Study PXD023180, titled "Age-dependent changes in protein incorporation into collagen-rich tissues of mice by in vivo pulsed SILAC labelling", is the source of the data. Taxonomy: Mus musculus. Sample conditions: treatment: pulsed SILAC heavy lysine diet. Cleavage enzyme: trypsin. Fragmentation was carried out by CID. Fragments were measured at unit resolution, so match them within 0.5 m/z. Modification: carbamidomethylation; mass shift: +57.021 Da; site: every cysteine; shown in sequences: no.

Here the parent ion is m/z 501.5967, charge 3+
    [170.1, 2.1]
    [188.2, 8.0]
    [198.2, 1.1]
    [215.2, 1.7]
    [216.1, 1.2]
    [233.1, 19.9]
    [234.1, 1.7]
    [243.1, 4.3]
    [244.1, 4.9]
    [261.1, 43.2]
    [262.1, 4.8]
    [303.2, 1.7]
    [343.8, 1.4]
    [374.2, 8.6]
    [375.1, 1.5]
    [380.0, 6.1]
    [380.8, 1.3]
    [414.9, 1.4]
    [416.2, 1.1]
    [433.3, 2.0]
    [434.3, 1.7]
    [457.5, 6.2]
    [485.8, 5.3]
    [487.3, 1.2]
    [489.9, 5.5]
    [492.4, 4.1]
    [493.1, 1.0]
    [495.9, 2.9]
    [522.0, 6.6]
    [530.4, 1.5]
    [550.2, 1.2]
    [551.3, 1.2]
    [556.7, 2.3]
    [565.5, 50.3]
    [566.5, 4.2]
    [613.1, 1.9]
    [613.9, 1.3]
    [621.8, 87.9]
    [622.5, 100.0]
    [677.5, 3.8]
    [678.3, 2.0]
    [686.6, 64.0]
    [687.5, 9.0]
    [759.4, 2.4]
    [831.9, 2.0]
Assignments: y10 2+ at 621.8; y11 2+ or y5 at 686.6; y9 2+ at 565.5; b2 at 261.1; a2 at 233.1; b3 at 374.2; y8 2+ at 522.0; y7 2+ at 457.5; b2-H2O at 243.1; y11-H2O 2+ at 677.5; p-H2O 3+ at 495.9; b3 iso1 at 375.1
Putative peptide: MEISELNRNIQR (0.99)
Modified residues: none | Calculated mass: 1501.7671 Da | Matched intensity: 61% | Species: Mus musculus | Precursor neutral mass: 1501.768 Da